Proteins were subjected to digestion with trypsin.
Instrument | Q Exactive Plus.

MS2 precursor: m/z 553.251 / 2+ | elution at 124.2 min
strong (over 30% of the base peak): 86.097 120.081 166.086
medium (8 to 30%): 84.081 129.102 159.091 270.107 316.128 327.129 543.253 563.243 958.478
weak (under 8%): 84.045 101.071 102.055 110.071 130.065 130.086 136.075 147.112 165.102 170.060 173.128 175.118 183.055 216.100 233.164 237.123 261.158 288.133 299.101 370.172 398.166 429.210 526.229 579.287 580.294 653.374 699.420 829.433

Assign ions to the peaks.
84.045 = E-H2O immonium | 86.097 = L/I immonium | 102.055 = E immonium | 120.081 = F immonium | 159.091 = W immonium | 166.086 = y(1) | 237.123 = y(2) | 270.107 = int. PGD | 288.133 = a(2) | 316.128 = b(2) | 327.129 = int. PGDG | 398.166 = int. PGDGA | 429.210 = b(3) | 526.229 = b(4)-NH3 | 543.253 = b(4) | 563.243 = y(6)

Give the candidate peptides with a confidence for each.
WELNPGDGAF (prob. 99%)

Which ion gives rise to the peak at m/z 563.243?
You are looking at y(6) at m/z 563.243, which corresponds to the last 6 residues (PGDGAF), charge 1+.

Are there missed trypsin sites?
None.

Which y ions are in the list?
y1, y2 and y6.

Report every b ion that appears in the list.
b2, b3 and b4.